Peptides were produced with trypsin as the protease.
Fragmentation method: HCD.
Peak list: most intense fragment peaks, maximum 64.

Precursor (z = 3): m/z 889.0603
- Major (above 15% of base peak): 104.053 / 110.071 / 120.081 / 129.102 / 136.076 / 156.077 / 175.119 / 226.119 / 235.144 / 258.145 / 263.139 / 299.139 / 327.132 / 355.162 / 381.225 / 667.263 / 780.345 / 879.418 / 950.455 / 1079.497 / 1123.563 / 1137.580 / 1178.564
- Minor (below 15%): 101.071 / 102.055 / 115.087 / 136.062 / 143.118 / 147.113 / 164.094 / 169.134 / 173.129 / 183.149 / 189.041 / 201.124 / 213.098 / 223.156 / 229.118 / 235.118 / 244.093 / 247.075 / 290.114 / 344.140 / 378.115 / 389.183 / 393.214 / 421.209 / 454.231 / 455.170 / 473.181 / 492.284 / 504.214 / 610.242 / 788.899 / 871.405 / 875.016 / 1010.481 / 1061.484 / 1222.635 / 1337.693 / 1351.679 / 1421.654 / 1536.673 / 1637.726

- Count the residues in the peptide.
  24 residues long.

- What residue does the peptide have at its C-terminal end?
  H = histidine.

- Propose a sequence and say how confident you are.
  VYSGLMDMMTDNEVEAVIGHEMGH 0.90

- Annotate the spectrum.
  102.055 immonium E; 104.053 immonium M; 110.071 immonium H; 136.076 immonium Y; 156.077 y1; 201.124 EV-28 internal; 213.098 y2; 229.118 EV internal; 235.144 a2; 244.093 NE internal; 247.075 MD internal; 258.145 SGL internal; 263.139 b2; 344.140 y3; 378.115 MDM internal; 389.183 b4-18; 421.209 YSGL internal; 455.170 y4-18; 473.181 y4; 610.242 y5; 667.263 y6; 780.345 y7; 879.418 y8; 950.455 y9; 1061.484 y10-18; 1079.497 y10; 1178.564 y11; 1421.654 y13; 1536.673 y14; 1637.726 y15

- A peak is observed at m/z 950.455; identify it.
  m/z 950.455: y9, the last 9 residues (AVIGHEMGH), charge 1+.

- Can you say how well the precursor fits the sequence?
  Expected m/z 889.0516; deviation +9.8 ppm.